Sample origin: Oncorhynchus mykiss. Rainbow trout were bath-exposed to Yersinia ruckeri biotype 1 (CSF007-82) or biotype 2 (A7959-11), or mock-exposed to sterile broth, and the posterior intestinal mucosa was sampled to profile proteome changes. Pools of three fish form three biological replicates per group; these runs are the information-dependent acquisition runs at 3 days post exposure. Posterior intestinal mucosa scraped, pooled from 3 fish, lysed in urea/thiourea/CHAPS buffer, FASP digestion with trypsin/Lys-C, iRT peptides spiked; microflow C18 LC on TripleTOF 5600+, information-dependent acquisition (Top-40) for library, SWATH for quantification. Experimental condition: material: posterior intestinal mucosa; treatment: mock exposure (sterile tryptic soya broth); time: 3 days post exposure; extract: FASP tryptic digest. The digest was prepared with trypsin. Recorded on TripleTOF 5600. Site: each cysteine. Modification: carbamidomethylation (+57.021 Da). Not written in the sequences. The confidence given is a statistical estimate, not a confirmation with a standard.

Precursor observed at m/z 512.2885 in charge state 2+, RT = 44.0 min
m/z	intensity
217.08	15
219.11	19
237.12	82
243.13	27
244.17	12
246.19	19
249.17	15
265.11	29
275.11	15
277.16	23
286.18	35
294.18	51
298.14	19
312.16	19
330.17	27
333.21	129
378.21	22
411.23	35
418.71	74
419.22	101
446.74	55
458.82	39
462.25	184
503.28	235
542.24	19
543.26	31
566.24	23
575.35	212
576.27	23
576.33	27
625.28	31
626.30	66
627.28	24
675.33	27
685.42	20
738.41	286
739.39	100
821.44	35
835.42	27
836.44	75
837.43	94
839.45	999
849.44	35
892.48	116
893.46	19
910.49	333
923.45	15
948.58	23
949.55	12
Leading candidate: LATYLESVK [confident, 99%]
PTMs: none
Error: -2.3 ppm
Explained intensity: 70%
Backbone bonds with an ion: 6 of 8
Precursor neutral mass: 1022.562 Da
Peak labels: [(333.21, "y(3)+"), (462.25, "y(4)+"), (575.35, "y(5)+"), (738.41, "y(6)+"), (839.45, "y(7)+"), (910.49, "y(8)+"), (286.18, "b(3)+"), (821.44, "y(7)-H2O+"), (411.23, "y(7)-H2O++"), (892.48, "y(8)-H2O+"), (893.46, "y(8)-NH3+"), (446.74, "y(8)-H2O++"), (503.28, "precursor-H2O++"), (217.08, "ES internal"), (277.16, "YL internal"), (312.16, "LES-H2O internal"), (330.17, "LES internal"), (378.21, "TYL internal")]